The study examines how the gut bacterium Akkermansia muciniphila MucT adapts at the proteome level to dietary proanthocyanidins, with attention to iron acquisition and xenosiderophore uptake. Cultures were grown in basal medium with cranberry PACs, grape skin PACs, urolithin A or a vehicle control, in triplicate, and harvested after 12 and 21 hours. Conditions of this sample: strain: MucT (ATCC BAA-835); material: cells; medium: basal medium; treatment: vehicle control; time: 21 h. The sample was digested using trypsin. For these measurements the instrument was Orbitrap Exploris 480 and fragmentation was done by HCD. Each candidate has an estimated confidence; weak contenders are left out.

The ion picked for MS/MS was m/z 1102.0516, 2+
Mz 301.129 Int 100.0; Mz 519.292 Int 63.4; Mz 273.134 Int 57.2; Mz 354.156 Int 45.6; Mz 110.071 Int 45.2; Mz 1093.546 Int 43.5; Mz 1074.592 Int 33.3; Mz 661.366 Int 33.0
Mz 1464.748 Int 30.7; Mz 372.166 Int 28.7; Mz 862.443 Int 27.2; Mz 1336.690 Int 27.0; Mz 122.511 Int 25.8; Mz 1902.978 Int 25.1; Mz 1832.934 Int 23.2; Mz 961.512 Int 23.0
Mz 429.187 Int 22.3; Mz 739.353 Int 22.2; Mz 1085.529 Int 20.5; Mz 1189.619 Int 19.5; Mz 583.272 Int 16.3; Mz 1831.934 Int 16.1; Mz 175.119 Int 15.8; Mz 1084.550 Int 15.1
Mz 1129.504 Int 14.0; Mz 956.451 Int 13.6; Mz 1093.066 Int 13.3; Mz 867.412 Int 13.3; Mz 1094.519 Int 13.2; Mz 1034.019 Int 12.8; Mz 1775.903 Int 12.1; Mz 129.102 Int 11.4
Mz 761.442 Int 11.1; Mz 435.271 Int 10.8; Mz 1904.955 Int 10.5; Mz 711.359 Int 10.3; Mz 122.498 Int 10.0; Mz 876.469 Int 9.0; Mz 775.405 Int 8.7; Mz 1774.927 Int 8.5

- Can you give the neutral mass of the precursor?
  Take the m/z, subtract 1.00728, multiply what remains by 2, and you get 2202.089 Da.

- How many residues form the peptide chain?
  It has 19 residues.

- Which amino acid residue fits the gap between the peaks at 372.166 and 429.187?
  A gap of 57.021 fits glycine (G), residue mass 57.021.

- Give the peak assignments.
  H immonium: 110.071
y(1): 175.119
a(2): 273.134
b(2): 301.129
b(3)-H2O: 354.156
b(3): 372.166
b(4): 429.187
y(3): 435.271
y(5): 661.366
a(7): 711.359
b(7): 739.353
y(6): 775.405
y(7): 862.443
b(8): 867.412
y(8): 961.512
y(9): 1074.592
precursor-NH3^2: 1093.546
b(10): 1129.504
y(10): 1189.619
y(11): 1336.690
y(12): 1464.748
y(15): 1774.927
y(16): 1831.934
y(16) 13C: 1832.934
y(17): 1902.978

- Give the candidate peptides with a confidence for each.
  1. HYAGPNVQFDIVSNPEFLR (confidence 99%)

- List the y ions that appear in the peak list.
  y1, y3, y5, y6, y7, y8, y9, y10, y11, y12, y15, y16 and y17.

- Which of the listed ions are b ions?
  b2, b3, b4, b7, b8 and b10.